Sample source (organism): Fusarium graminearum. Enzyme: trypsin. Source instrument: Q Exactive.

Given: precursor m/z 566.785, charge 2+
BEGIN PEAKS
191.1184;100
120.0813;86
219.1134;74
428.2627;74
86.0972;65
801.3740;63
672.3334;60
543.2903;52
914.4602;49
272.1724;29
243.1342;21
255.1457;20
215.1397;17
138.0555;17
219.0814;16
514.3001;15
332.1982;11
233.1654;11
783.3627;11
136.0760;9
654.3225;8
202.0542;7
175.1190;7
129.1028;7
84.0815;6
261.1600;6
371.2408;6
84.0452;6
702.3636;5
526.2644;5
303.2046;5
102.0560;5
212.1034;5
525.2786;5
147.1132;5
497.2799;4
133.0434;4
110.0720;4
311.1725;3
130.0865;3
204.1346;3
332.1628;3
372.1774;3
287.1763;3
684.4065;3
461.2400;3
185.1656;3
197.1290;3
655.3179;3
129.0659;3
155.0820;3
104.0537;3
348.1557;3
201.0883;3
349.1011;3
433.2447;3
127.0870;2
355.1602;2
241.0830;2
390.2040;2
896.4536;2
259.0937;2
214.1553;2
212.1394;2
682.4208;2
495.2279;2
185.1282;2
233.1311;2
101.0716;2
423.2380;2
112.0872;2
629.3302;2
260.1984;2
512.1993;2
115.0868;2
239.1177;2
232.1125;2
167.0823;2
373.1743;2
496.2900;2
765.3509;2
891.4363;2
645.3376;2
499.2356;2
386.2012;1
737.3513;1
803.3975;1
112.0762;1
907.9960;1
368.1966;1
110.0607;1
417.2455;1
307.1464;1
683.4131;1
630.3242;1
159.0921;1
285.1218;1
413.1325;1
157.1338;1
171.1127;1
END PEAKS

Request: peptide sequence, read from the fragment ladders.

Precursor at m/z 566.785 and 2+, hence neutral mass 1131.555 Da.

y series read C-terminus first; origin at water plus a proton (19.018):
y1 175.1190: +156.1012 = R
y2 272.1724: +97.0534 = P
y3 371.2408: +99.0684 = V
y4 428.2627: +57.0219 = G
y5 543.2903: +115.0276 = a gap consistent with D
y6 672.3334: +129.0431 = E
y7 801.3740: +129.0406 = E
y8 914.4602: +113.0862 = L/I
Mass difference, last y ion to MH+: 218.10 = perhaps A + F (order unknown)

Stepping through the b ions from the N-terminus, beginning from a proton (1.007):
b2 219.1134: +218.1061 = perhaps A + F (order unknown)
b3 332.1982: +113.0848 = L/I
b4 461.2400: +129.0418 = E

Sequence with mass gaps: [218.1061 Da]LEE[115.0276 Da]GVPR. L = Leu or Ile.

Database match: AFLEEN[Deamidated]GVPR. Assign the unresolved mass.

The gap of 218.1061 is AF, calculated 218.106.
The gap of 115.0276 is N[Deamidated], calculated 115.027.
Peptide mass: 1131.556 Da (calculated).

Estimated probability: 99%
Peak assignments:
- 84.0452: imm E-18
- 86.0972: imm L/I
- 102.0560: imm E
- 112.0872: imm R-17
- 120.0813: imm F
- 175.1190: y1
- 191.1184: a2
- 197.1290: internal VP
- 215.1397: internal LE-28
- 219.1134: b2
- 233.1654: internal FL-28
- 241.0830: internal EE-18
- 243.1342: internal LE
- 255.1457: y2-17
- 259.0937: internal EE
- 261.1600: internal FL
- 272.1724: y2
- 332.1982: b3
- 371.2408: y3
- 372.1774: internal LEE
- 390.2040: internal FLE
- 428.2627: y4
- 433.2447: a4
- 461.2400: b4
- 526.2644: y5-17
- 543.2903: y5
- 654.3225: y6-18
- 672.3334: y6
- 783.3627: y7-18
- 801.3740: y7
- 896.4536: y8-18
- 914.4602: y8